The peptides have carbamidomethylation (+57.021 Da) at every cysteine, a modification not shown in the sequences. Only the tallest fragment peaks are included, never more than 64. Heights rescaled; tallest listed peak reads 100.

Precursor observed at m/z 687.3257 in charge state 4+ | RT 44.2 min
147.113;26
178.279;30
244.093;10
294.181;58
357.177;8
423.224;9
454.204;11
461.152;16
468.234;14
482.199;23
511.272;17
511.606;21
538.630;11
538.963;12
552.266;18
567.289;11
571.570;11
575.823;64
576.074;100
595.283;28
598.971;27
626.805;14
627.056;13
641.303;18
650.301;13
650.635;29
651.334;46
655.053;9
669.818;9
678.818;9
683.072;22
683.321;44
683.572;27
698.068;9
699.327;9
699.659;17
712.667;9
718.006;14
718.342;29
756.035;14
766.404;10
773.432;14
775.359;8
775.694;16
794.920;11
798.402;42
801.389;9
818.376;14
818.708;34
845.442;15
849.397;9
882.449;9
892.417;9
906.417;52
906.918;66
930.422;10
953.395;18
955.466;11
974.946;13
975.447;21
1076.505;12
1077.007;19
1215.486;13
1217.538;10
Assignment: AGDTHLGGEDFDNRLVNHFVEEFK (prob. 0.99)
Molecular formula: C121H176N34O40
Error: -1.7 ppm
Intensity explained: 66%
Bonds covered: 15 of 23
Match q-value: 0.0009
Neutral mass: 2745.274 Da
Peak labels: 147.113 [y1] | 244.093 [b3] | 294.181 [y2] | 357.177 [int LGGE] | 423.224 [y3] | 454.204 [a5] | 468.234 [y7^2+] | 482.199 [b5] | 511.272 [y12^3+] | 511.606 [y12^3+ isotope] | 552.266 [y4] | 567.289 [a6] | 595.283 [b6] | 650.301 [b18^3+] | 650.635 [b18^3+ isotope] | 651.334 [y5] | 683.072 [precursor-17^4+] | 683.321 [precursor-17^4+ isotope] | 683.572 [precursor-17^4+ 2nd isotope] | 699.327 [b19^3+] | 699.659 [b19^3+ isotope] | 718.006 [y18^3+] | 718.342 [y18^3+ isotope] | 766.404 [y12^2+] | 775.359 [b21^3+] | 775.694 [b21^3+ isotope] | 798.402 [y6] | 801.389 [y20^3+] | 818.376 [b22^3+] | 818.708 [b22^3+ isotope] | 849.397 [b16^2+] | 892.417 [y23^3+] | 906.417 [b17^2+] | 906.918 [b17^2+ isotope] | 953.395 [b10] | 974.946 [b18^2+] | 975.447 [b18^2+ isotope] | 1076.505 [y18^2+] | 1077.007 [y18^2+ isotope] | 1215.486 [b12]

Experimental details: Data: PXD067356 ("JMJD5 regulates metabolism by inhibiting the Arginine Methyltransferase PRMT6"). Species listed for the study: Homo sapiens and Mus musculus. Proteolysis was carried out with trypsin. The peptide ions were fragmented by HCD; the mass spectrometer was Orbitrap Fusion Lumos.